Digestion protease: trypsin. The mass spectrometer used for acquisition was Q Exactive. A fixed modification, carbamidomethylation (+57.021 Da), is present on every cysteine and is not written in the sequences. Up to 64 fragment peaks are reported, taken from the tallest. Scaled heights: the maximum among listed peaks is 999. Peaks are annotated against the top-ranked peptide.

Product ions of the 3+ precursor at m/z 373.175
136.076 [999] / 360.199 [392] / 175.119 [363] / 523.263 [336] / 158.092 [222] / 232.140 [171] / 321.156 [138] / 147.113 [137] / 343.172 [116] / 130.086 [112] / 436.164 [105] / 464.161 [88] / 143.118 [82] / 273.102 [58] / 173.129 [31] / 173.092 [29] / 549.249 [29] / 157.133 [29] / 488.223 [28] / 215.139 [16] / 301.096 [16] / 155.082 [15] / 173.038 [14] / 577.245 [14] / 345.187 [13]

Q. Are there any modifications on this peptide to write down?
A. No, none to report.

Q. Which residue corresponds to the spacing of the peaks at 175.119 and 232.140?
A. Difference 57.021, in line with glycine (G) (residue mass 57.021).

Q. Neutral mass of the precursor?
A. The neutral mass is 1116.503 Da, from (m/z − 1.00728) × 3.

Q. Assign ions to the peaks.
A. 175.119 -> y1+ | 232.140 -> y2+ | 360.199 -> y3+ | 523.263 -> y4+ | 158.092 -> y1-NH3+ | 343.172 -> y3-NH3+ | 464.161 -> b4-H2O+ | 577.245 -> b5-H2O+ | 136.076 -> imm. Y

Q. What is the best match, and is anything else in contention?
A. YGTCIYQGR
Posterior probability: 98%
Also possible: nothing close